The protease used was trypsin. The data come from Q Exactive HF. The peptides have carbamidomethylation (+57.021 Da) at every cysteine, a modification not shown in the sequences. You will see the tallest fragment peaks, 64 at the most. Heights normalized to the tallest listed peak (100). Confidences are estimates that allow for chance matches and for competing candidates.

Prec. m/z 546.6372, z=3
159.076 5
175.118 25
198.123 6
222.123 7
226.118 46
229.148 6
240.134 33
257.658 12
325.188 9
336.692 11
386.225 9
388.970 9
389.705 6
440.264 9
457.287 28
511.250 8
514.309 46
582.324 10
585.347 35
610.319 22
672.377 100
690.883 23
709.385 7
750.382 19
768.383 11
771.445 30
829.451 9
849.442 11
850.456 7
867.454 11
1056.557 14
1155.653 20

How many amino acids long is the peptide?
Length: 16 residues.

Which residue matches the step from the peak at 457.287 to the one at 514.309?
The gap is 57.022, which matches glycine (G), residue mass 57.021.

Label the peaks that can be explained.
y1 +R at 175.12, y4 +PGK at 457.29, y4++ at 229.15, y5 +G at 514.31, y5++ at 257.66, y6 +A at 585.35, y7 +S at 672.38, y7++ at 336.69, y8 +V at 771.45, y8++ at 386.23, y12 at 1155.65, y14++ +PQ at 690.88, b5 at 582.32, b7 +GE at 768.38, b8 +V at 867.45, y4-NH3 at 440.26, b2-H2O at 240.13, b7-H2O at 750.38, b8-H2O at 849.44, int SA at 159.08, int PQ-CO at 198.12, int PQ at 226.12, int PQV at 325.19, int PQVGE at 511.25, int PQVGEV at 610.32

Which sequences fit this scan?
EKPQVGEVVSAGPGKR (99%)

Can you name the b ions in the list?
b5, b7 and b8.

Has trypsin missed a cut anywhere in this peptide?
1: after K15.

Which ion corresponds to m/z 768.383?
The ion b7 accounts for m/z 768.383: the first 7 residues (EKPQVGE), charge 1+.